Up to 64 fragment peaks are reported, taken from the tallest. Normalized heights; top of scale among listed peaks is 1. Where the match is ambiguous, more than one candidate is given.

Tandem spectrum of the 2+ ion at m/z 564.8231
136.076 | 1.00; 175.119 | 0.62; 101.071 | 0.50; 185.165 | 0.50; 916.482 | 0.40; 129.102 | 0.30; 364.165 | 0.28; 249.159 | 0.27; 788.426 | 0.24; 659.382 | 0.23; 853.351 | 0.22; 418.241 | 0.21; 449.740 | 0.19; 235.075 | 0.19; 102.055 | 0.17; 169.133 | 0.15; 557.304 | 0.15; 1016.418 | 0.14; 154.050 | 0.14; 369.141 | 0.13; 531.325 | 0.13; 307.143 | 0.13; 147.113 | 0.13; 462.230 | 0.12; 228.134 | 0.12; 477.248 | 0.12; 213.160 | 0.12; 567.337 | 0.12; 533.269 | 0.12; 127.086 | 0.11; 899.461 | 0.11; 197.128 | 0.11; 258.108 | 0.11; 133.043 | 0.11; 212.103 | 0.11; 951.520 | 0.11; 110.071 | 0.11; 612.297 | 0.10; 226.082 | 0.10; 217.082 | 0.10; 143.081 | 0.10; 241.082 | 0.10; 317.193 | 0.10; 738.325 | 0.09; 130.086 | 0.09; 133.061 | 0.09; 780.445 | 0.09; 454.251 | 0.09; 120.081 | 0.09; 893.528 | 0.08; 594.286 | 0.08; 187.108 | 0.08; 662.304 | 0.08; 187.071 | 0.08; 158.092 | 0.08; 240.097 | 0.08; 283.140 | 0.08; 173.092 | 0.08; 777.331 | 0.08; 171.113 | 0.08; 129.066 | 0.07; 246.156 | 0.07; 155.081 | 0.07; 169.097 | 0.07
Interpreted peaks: 175.12 y1, 246.16 y2, 317.19 y3, 418.24 y4, 531.33 y5, 659.38 y6, 788.43 y7, 916.48 y8, 213.16 b2, 158.09 y1-NH3, 899.46 y8-NH3, 449.74 y8-H2O^2+, 185.17 a2, 101.07 imm Q, 102.06 imm E
Proposed peptides:
  LVQEQLTAAR | confident, 99%
Modifications: none
Formula: C48H85N15O16
Error: +1.6 ppm
Matched intensity: 36%
Bonds covered: 8 of 9
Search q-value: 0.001
Specificity: one end was not made by the enzyme

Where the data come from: The sample under study is from Synechococcus elongatus PCC 7942 = FACHB-805. Recorded for this sample: strain: PCC 7942; material: isolated thylakoid membranes; genotype: wild type; medium: BG11; treatment: growth light (40 µmol photons m-2 s-1); time: 14 days. Protease for the digest: trypsin. Mass spectrometer used: Q Exactive.